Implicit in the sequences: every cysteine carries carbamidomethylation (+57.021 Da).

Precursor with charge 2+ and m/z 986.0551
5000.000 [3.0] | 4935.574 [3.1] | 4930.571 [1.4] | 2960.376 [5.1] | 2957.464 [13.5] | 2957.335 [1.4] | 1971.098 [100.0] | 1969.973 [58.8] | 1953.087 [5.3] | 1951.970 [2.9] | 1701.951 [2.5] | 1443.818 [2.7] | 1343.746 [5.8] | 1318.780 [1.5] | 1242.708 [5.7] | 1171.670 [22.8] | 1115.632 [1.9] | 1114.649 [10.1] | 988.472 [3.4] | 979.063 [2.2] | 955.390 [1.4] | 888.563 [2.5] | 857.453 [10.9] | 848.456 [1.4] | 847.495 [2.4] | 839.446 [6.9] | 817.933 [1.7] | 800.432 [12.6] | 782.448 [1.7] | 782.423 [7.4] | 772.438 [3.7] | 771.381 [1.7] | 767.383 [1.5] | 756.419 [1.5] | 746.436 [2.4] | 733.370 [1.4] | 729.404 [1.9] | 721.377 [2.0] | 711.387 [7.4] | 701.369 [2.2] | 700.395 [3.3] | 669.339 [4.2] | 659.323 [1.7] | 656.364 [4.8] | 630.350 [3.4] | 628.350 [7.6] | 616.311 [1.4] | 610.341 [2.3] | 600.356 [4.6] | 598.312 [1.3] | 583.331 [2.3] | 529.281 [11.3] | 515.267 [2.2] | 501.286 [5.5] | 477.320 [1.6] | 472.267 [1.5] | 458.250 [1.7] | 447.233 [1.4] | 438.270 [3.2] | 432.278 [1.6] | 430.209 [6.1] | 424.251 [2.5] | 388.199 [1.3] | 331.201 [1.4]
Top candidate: IGVCVVTAGPGLTNTVTAIK
Posterior probability: 0.99
Calculated monoisotopic mass: 1970.0870 Da
Share of listed intensity explained: 59%
Bond coverage: 10 of 19
Measured neutral mass: 1970.096 Da
Identified fragments: 430.21 b4 | 432.28 y4 | 501.29 a5 | 529.28 b5 | 600.36 a6 | 610.34 b6-H2O | 628.35 b6 | 711.39 b7-H2O | 729.40 b7 | 746.44 y7 | 772.44 a8 | 782.42 b8-H2O | 800.43 b8 | 839.45 b9-H2O | 847.50 y8 | 857.45 b9 | 1114.65 y11 | 1171.67 y12 | 1242.71 y13 | 1343.75 y14 | 1701.95 y17 | 1971.10 precursor

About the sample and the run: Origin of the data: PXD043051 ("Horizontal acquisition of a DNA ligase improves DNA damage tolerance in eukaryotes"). Sample species: Adineta vaga. Experimental condition: material: whole animal soluble protein extract. Digested with trypsin. Mass spectrometer used: timsTOF Pro.